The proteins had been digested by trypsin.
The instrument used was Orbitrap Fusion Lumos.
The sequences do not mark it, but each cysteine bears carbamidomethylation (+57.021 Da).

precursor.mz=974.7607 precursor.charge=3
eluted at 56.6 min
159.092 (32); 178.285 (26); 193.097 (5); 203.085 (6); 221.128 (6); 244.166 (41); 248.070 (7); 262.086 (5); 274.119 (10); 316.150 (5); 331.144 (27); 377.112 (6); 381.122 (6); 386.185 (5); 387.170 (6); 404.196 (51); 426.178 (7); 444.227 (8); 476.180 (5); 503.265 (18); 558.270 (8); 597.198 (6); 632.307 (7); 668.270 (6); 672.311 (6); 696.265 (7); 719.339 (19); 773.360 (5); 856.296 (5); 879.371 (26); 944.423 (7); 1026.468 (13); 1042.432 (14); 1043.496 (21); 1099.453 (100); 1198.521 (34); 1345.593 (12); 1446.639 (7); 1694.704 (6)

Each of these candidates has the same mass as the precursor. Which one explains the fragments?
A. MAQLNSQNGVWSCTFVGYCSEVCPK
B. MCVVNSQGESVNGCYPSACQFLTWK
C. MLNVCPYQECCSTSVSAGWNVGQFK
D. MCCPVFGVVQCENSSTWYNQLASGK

Answer A: MAQLNSQNGVWSCTFVGYCSEVCPK. For the b and y ions, the match counts are 18 for A, 0 for B, 0 for C and 0 for D.

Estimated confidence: almost certain
Ions assigned: 1099.45 -> y9+; 404.20 -> y3+; 244.17 -> y2+; 1198.52 -> y10+; 159.09 -> imm. W; 331.14 -> b3+; 879.37 -> y7+; 1043.50 -> b10+; 719.34 -> y6+; 503.27 -> y4+; 1042.43 -> y8+; 1026.47 -> b10-NH3+; 1345.59 -> y11+; 274.12 -> internal-WS; 444.23 -> b4+; 558.27 -> b5+; 944.42 -> b9+; 632.31 -> y5+; 1446.64 -> y12+; 248.07 -> internal-SC; 387.17 -> y3-NH3+; 377.11 -> internal-CSE; 203.09 -> b2+; 381.12 -> internal-GYC; 476.18 -> internal-CSEV; 262.09 -> internal-CT; 386.19 -> y3-H2O+; 316.15 -> internal-SEV; 773.36 -> b7+